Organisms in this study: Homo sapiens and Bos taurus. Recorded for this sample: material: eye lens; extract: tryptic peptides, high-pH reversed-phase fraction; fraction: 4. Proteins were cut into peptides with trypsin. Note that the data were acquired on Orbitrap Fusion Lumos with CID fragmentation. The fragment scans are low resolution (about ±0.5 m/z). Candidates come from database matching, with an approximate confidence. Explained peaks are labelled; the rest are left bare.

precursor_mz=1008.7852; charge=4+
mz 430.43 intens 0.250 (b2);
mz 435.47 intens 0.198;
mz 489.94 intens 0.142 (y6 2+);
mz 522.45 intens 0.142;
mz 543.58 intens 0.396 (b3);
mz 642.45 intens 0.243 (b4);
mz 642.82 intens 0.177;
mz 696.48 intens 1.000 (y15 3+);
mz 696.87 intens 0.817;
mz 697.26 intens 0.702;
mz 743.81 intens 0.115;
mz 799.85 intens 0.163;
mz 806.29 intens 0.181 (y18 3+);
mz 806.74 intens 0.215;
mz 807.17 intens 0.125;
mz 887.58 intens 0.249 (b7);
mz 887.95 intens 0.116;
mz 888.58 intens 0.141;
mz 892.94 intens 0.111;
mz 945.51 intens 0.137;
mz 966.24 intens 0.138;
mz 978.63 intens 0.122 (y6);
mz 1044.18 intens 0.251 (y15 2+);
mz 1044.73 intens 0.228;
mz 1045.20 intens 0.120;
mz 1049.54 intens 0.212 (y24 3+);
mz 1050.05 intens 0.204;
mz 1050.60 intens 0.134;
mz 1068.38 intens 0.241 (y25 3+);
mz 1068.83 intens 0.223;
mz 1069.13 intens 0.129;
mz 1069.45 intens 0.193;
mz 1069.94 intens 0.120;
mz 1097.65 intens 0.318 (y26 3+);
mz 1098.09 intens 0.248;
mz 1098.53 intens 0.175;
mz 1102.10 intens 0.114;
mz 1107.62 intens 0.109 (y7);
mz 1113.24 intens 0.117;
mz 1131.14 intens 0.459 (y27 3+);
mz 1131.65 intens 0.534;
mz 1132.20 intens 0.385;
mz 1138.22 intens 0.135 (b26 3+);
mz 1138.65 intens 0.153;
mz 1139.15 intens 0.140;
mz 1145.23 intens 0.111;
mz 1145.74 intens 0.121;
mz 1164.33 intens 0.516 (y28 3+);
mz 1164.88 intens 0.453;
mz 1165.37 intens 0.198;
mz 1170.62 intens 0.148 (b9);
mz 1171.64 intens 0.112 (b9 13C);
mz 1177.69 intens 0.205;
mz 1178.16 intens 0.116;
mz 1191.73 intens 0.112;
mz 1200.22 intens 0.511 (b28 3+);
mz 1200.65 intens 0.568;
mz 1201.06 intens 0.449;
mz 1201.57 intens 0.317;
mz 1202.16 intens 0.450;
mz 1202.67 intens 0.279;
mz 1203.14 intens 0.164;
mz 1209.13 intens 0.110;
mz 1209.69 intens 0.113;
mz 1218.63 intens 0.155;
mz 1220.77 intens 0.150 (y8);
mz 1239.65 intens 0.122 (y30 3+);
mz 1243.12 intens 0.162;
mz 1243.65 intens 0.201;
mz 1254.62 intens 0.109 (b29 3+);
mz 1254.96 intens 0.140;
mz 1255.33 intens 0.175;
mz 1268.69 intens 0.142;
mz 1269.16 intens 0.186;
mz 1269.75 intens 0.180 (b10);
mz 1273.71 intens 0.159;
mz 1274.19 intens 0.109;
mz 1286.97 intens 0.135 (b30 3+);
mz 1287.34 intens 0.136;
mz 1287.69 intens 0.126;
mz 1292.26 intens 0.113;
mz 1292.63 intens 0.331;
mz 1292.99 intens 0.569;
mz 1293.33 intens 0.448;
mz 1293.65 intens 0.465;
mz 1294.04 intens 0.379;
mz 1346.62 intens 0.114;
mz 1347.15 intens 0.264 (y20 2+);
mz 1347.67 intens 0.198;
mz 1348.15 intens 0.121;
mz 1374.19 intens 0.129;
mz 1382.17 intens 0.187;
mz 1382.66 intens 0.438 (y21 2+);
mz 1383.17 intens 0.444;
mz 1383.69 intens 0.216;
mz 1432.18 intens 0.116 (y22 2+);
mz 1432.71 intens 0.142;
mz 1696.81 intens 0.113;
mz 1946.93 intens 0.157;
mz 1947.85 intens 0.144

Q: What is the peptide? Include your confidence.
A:
  [TMT6plex]-SIIVTSGPWVAFEQSNFRGEMFVLEK[TMT6plex]GEYPR: 0.99